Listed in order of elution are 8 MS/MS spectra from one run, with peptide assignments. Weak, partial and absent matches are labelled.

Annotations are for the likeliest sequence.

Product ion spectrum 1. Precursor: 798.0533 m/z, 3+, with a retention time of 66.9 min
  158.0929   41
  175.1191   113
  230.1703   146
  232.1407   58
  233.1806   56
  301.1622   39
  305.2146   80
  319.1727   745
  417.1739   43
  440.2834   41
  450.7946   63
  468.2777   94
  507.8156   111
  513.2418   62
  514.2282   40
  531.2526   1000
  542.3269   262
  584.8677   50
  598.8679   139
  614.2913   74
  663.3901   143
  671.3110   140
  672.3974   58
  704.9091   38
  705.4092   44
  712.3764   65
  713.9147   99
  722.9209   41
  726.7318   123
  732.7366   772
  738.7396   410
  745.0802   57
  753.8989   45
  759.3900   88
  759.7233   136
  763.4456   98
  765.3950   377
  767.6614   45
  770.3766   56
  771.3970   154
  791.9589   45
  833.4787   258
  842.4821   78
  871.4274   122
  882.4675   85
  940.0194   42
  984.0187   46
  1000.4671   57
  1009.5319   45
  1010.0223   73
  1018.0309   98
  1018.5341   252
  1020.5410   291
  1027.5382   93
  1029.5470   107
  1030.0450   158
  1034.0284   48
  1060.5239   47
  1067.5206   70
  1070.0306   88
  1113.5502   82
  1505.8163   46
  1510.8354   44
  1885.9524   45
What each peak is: y1-NH3 at 158.0929 | y1 at 175.1191 | y2 at 232.1407 | y3-H2O at 301.1622 | whole tag at 305.2146 | y3 at 319.1727 | y4-NH3 at 417.1739 | a1 at 440.2834 | b2++ at 450.7946 | b1 at 468.2777 | b3++ at 507.8156 | y5-H2O at 513.2418 | y5-NH3 at 514.2282 | y5 at 531.2526 | b4-H3PO4++ at 542.3269 | b5-H3PO4++ at 598.8679 | y6-H3PO4 at 614.2913 | b6-H3PO4++ at 663.3901 | y7-H3PO4 at 671.3110 | b6++ at 712.3764 | b7-H3PO4++ at 713.9147 | b7-H2O++ at 753.8989 | b8-H3PO4++ at 763.4456 | precursor-H3PO4+++ at 765.3950 | y8-H3PO4 at 770.3766 | b9-H3PO4++ at 791.9589 | y9-H3PO4 at 871.4274 | b10-H3PO4++ at 882.4675 | y10-H3PO4 at 1000.4671 | b14-H3PO4++ at 1060.5239 | y11-H3PO4 at 1113.5502
Leading candidate: [TMTpro]-YK[TMTpro]NS[Phospho]LETVGT[Phospho]PDSGR
Confidence: 0.99
Alternative assignments: none close

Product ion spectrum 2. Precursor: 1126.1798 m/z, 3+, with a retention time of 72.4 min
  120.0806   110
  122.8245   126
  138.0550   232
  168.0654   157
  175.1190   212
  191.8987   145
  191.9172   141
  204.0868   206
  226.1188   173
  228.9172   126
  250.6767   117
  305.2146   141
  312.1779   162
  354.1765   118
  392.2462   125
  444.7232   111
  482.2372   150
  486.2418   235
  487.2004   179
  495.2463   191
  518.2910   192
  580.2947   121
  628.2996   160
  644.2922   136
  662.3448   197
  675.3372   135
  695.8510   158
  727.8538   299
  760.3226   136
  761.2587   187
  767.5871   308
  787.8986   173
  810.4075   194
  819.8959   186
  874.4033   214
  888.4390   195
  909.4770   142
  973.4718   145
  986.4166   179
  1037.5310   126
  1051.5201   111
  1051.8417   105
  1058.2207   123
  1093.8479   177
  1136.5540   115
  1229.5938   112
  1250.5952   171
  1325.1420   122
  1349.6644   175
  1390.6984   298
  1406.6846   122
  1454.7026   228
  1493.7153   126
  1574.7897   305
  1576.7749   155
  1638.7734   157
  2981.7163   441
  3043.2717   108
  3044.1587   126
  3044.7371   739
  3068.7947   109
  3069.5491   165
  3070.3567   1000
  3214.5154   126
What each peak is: immonium F at 120.0806 | y1 at 175.1190 | whole tag at 305.2146 | y2 at 312.1779 | int. PQQ at 354.1765 | b1 at 392.2462 | int. PQQQ at 482.2372 | b3-H3PO4 at 518.2910 | y5-CH4SO at 580.2947 | y5 at 644.2922 | b5-H3PO4 at 662.3448 | y12-CH4SO++ at 695.8510 | y12++ at 727.8538 | b5 at 760.3226 | y14-CH4SO++ at 787.8986 | y7-CH4SO at 810.4075 | y14++ at 819.8959 | y7 at 874.4033 | b7-H3PO4 at 888.4390 | y8-CH4SO at 909.4770 | y8 at 973.4718 | b7 at 986.4166 | y9-CH4SO at 1037.5310 | b9-H3PO4 at 1136.5540 | y10 at 1229.5938 | b10-H3PO4 at 1250.5952 | b11-H3PO4 at 1349.6644 | y12-CH4SO at 1390.6984 | b12-H3PO4 at 1406.6846 | y12 at 1454.7026 | b13-H3PO4 at 1493.7153 | y14-CH4SO at 1574.7897 | y14 at 1638.7734
Leading candidate: [TMTpro]-SGS[Phospho]SGPETFNVGSM[Oxidation]PSPQQQVMVGQM[Oxidation]HR
Confidence: 0.50
Alternative assignments: [TMTpro]-SGS[Phospho]SGPETFNVGSM[Oxidation]PSPQQQVM[Oxidation]VGQMHR (confidence 0.30); [TMTpro]-SGSS[Phospho]GPETFNVGSM[Oxidation]PSPQQQVM[Oxidation]VGQMHR (confidence 0.05); [TMTpro]-S[Phospho]GSSGPETFNVGSM[Oxidation]PSPQQQVM[Oxidation]VGQMHR (confidence 0.05)
The peaks do not settle the modification site.

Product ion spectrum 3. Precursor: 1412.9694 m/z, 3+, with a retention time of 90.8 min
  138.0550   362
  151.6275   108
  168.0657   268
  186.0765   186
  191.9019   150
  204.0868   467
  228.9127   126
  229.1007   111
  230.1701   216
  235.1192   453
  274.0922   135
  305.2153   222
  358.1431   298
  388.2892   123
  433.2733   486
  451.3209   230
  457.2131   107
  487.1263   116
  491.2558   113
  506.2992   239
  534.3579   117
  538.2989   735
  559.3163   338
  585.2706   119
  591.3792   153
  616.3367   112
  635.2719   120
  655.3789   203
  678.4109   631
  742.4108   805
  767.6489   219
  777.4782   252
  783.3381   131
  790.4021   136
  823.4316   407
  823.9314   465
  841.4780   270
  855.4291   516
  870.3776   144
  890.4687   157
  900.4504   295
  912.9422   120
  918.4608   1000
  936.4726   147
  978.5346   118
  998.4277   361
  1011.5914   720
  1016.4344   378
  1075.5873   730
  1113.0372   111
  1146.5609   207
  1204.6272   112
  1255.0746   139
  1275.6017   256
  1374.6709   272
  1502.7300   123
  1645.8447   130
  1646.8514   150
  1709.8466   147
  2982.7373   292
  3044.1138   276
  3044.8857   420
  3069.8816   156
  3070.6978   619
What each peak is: int. PM at 229.1007 | int. PH at 235.1192 | whole tag at 305.2153 | int. PME at 358.1431 | b1 at 433.2733 | y1 at 451.3209 | int. PMEV at 457.2131 | y7-CH4SO++ at 506.2992 | y2-CH4SO at 534.3579 | y7++ at 538.2989 | b3-H3PO4 at 559.3163 | int. PMEVQ at 585.2706 | y3-CH4SO at 591.3792 | b4-H3PO4 at 616.3367 | int. PYSSAE at 635.2719 | y3 at 655.3789 | y4-CH4SO at 678.4109 | y4 at 742.4108 | y5-CH4SO at 777.4782 | b5-H2O at 783.3381 | b6-H3PO4 at 790.4021 | y13-CH4SO++ at 823.4316 | y13-CH4SO++ M+1 at 823.9314 | y5 at 841.4780 | y13++ at 855.4291 | b6-H2O at 870.3776 | y14++ at 912.9422 | b7-H3PO4 at 918.4608 | y6 at 978.5346 | b7-H2O at 998.4277 | y7-CH4SO at 1011.5914 | b7 at 1016.4344 | y7 at 1075.5873 | b9-H3PO4 at 1146.5609 | y8 at 1204.6272 | b10-H3PO4 at 1275.6017 | b11-H3PO4 at 1374.6709 | b12-H3PO4 at 1502.7300 | y13-CH4SO at 1645.8447 | y13-CH4SO M+1 at 1646.8514 | y13 at 1709.8466
Leading candidate: [TMTpro]-QGS[Phospho]GSSQPMEVQEGYGFGSDDPYSSAEPHVSGM[Oxidation]K[TMTpro]
Confidence: 0.98
Alternative assignments: none close

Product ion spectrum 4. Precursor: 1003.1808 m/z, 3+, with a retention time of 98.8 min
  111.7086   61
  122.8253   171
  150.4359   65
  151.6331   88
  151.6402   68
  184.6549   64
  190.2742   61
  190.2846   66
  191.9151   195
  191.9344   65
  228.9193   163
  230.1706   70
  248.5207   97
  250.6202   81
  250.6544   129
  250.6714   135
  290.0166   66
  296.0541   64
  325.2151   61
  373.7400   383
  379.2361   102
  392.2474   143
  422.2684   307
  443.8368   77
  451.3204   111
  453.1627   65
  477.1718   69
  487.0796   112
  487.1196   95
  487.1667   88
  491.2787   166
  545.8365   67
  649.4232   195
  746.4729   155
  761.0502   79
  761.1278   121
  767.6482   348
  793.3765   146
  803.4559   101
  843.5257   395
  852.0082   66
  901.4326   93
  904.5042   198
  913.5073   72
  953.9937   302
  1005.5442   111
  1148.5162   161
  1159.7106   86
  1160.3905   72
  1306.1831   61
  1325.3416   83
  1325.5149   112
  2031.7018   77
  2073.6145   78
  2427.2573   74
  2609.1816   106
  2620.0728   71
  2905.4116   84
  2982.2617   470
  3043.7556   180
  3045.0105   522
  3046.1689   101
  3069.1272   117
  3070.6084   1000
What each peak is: y3++ at 325.2151 | y4++ at 373.7400 | y5++ at 422.2684 | y1 at 451.3204 | y3 at 649.4232 | y4 at 746.4729 | b4 at 793.3765 | y5 at 843.5257 | b7 at 1148.5162
Leading candidate: [TMTpro]-M[Oxidation]PDEPEEPVVTVSS[Phospho]PAVPPPTK[TMTpro]
Confidence: 0.60
Alternative assignments: [TMTpro]-M[Oxidation]PDEPEEPVVTVS[Phospho]SPAVPPPTK[TMTpro] (confidence 0.20); [TMTpro]-M[Oxidation]PDEPEEPVVT[Phospho]VSSPAVPPPTK[TMTpro] (confidence 0.10)
The peaks do not settle the modification site.

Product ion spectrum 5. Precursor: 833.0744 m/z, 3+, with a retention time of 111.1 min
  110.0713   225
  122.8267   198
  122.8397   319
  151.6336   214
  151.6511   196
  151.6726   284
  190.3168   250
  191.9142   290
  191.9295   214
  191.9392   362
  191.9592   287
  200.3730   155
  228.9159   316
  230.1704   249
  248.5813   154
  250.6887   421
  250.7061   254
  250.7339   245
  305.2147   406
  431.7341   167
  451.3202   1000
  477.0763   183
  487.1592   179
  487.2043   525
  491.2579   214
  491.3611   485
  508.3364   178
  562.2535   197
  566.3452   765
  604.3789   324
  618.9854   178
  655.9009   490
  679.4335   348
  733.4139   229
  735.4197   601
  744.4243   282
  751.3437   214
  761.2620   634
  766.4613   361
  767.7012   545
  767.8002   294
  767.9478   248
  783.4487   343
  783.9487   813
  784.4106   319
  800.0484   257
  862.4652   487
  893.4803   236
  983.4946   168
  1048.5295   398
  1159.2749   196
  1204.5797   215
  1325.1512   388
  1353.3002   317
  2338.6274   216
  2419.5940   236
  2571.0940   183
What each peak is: whole tag at 305.2147 | y1 at 451.3202 | y2 at 566.3452 | b2 at 604.3789 | y3 at 679.4335 | b3 at 733.4139 | y4 at 766.4613 | b4 at 862.4652 | b6 at 1048.5295 | b8-H2O at 1204.5797
Leading candidate: [TMTpro]-WLEEADSSSGS[Phospho]PTSIDK[TMTpro]
Confidence: 0.35
Alternative assignments: [TMTpro]-WLEEADS[Phospho]SSGSPTSIDK[TMTpro] (confidence 0.20); [TMTpro]-WLEEADSS[Phospho]SGSPTSIDK[TMTpro] (confidence 0.15); [TMTpro]-WLEEADSSSGSPT[Phospho]SIDK[TMTpro] (confidence 0.15)
The peaks do not settle the modification site.

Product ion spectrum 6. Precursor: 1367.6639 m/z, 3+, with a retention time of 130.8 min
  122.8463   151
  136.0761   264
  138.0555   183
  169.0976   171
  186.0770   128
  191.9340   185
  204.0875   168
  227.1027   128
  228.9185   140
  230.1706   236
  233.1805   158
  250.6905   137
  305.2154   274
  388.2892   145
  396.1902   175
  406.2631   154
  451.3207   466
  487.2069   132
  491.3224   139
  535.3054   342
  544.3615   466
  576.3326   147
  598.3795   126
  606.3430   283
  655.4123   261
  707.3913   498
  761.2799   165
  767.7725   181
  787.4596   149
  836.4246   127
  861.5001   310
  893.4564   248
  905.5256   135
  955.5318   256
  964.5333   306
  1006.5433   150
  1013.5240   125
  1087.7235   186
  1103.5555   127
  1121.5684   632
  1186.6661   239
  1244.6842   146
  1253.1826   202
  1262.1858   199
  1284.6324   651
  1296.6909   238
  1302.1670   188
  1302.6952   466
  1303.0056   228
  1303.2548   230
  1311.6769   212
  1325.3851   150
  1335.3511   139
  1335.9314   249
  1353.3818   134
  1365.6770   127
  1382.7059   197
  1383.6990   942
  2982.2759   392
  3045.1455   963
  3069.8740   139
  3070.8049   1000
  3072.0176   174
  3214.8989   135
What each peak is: immonium Y at 136.0761 | whole tag at 305.2154 | b1 at 406.2631 | y1 at 451.3207 | int. LEED at 487.2069 | b2 at 535.3054 | y4++ at 544.3615 | b3 at 606.3430 | y3 at 655.4123 | b4 at 707.3913 | y8++ at 787.4596 | y12-H3PO4++ at 964.5333 | y12++ at 1013.5240 | y4 at 1087.7235 | b8-NH3 at 1103.5555 | b10-NH3 at 1365.6770 | b10 at 1382.7059
Leading candidate: [TMTpro]-TEATQGLDYVPSAGTIS[Phospho]PTSS[Phospho]LEEDK[TMTpro]GFK[TMTpro]
Confidence: 0.30
Alternative assignments: [TMTpro]-TEATQGLDYVPSAGTIS[Phospho]PTS[Phospho]SLEEDK[TMTpro]GFK[TMTpro] (confidence 0.25); [TMTpro]-TEATQGLDYVPSAGTIS[Phospho]PT[Phospho]SSLEEDK[TMTpro]GFK[TMTpro] (confidence 0.10); [TMTpro]-TEATQGLDYVPS[Phospho]AGTISPTSS[Phospho]LEEDK[TMTpro]GFK[TMTpro] (confidence 0.05)
The peaks do not settle the modification site.

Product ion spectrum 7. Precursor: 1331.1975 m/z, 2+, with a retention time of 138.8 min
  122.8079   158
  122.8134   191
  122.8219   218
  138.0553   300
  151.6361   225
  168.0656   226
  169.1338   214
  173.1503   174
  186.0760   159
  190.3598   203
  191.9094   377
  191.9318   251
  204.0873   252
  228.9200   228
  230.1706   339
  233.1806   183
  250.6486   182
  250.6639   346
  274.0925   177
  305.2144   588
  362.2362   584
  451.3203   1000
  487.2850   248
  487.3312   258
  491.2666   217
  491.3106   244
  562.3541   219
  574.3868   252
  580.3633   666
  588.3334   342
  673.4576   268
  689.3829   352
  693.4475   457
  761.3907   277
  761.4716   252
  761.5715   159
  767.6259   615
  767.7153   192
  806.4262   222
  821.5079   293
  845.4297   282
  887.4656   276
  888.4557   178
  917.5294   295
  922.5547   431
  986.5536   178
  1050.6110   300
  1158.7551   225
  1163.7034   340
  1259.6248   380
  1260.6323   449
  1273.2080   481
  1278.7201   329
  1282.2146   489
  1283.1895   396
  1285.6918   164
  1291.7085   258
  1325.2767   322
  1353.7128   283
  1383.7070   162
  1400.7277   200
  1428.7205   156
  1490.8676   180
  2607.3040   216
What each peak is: whole tag at 305.2144 | b1 at 362.2362 | y1 at 451.3203 | y2-H2O at 562.3541 | y2 at 580.3633 | b3 at 588.3334 | b4 at 689.3829 | y3 at 693.4475 | y4 at 821.5079 | b6-H3PO4 at 845.4297 | y5 at 922.5547 | y6 at 1050.6110 | y7 at 1163.7034 | y8 at 1278.7201 | precursor-H3PO4++ at 1282.2146 | b10-H3PO4 at 1285.6918 | b11-H3PO4 at 1400.7277 | y10 at 1490.8676
Leading candidate: [TMTpro]-GPETSS[Phospho]LDLVDIQTQLEK[TMTpro]
Confidence: 0.50
Alternative assignments: [TMTpro]-GPETS[Phospho]SLDLVDIQTQLEK[TMTpro] (confidence 0.45)
The peaks do not settle the modification site.

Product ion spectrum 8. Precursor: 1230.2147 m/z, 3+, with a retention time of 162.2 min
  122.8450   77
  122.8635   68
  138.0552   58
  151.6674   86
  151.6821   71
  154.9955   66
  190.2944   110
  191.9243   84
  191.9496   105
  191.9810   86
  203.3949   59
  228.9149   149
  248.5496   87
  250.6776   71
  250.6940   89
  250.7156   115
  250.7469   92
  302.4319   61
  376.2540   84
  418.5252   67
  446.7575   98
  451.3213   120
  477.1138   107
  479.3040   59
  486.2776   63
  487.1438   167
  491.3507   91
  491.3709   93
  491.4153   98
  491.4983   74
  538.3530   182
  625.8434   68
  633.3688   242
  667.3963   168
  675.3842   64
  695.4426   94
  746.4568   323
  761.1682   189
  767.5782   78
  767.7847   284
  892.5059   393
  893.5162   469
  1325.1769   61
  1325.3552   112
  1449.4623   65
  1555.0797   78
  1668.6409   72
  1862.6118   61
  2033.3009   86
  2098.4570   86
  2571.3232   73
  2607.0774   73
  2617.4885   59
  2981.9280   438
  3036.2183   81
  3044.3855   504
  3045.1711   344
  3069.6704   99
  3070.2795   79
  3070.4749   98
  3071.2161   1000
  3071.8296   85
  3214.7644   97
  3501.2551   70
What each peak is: b1 at 376.2540 | y5++ at 446.7575 | y1 at 451.3213 | y2 at 538.3530 | y8++ at 625.8434 | b3 at 633.3688 | y3 at 667.3963 | b4 at 746.4568 | y5 at 892.5059 | b5 at 893.5162
Leading candidate: [TMTpro]-AWALFPPSDDY[Phospho]DDTDDDDPFNPQESK[TMTpro]
Confidence: 0.50
Alternative assignments: [TMTpro]-AWALFPPS[Phospho]DDYDDTDDDDPFNPQESK[TMTpro] (confidence 0.30); [TMTpro]-AWALFPPSDDYDDT[Phospho]DDDDPFNPQESK[TMTpro] (confidence 0.10)
The peaks do not settle the modification site.

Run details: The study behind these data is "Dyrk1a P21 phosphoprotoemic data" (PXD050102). The sample is from Mus musculus. The study characterises knock-in mice carrying a human autism-linked Dyrk1a frameshift mutation (I48K) and tests whether early chronic lithium treatment rescues their phenotypes. Whole-brain phospho-proteomes were compared between wild-type and mutant mice, vehicle- or lithium-treated, at postnatal day 21. Only two fraction runs are deposited, so each run likely holds several conditions. Recorded for this sample: material: whole brain; time: postnatal day 21; extract: phosphopeptide immunoaffinity enrichment. Digestion enzyme: trypsin. Mass spectrometer: Orbitrap Fusion. Fragmentation method: HCD.